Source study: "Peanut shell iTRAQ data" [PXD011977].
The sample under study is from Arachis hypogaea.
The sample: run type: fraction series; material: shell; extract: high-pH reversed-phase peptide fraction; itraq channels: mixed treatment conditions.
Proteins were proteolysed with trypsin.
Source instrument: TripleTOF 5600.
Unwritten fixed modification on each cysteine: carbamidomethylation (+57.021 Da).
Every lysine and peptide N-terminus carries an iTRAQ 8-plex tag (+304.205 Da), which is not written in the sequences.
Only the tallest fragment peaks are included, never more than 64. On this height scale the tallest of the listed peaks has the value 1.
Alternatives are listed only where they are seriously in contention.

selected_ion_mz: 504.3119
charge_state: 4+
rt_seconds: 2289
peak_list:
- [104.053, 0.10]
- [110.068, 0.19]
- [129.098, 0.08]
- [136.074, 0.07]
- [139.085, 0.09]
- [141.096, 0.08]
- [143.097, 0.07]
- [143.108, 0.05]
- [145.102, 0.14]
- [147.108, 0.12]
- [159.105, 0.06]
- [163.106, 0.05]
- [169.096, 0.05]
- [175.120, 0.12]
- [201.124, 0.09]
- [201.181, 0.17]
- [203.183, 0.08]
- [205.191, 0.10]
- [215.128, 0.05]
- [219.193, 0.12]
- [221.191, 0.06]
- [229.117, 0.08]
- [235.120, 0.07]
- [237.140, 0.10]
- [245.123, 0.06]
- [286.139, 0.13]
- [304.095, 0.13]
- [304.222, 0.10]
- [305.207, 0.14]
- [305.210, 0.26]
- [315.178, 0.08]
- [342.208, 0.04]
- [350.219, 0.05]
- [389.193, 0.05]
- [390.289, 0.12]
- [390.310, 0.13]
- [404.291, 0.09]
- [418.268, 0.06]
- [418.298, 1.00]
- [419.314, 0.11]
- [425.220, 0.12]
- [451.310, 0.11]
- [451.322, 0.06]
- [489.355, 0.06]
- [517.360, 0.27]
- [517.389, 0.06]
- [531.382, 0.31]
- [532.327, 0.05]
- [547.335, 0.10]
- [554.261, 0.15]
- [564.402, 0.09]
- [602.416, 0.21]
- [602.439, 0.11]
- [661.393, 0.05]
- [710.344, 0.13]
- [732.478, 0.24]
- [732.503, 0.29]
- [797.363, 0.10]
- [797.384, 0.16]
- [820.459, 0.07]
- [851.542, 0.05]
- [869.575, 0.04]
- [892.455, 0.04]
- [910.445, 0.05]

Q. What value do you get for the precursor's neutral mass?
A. The m/z less the proton mass (1.00728), all multiplied by 4, is 2013.218 Da.

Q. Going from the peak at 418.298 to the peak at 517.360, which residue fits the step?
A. Observed 99.062, residue mass 99.068, matched to valine (V).

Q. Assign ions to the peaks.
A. 451.322 = y1 +K; 564.402 = y2 +L; 732.503 = y4 +PA; 418.298 = b1 +L; 517.360 = b2 +V; 820.459 = b5 +MGD; 390.310 = a1; 286.139 = internal-GDL; 350.219 = internal-IVH; 104.053 = immonium M; 110.068 = immonium H

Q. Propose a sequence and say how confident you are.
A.
1. LVMGDLIVHPALK (very strong, 99%)

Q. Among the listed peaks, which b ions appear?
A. b1, b2 and b5.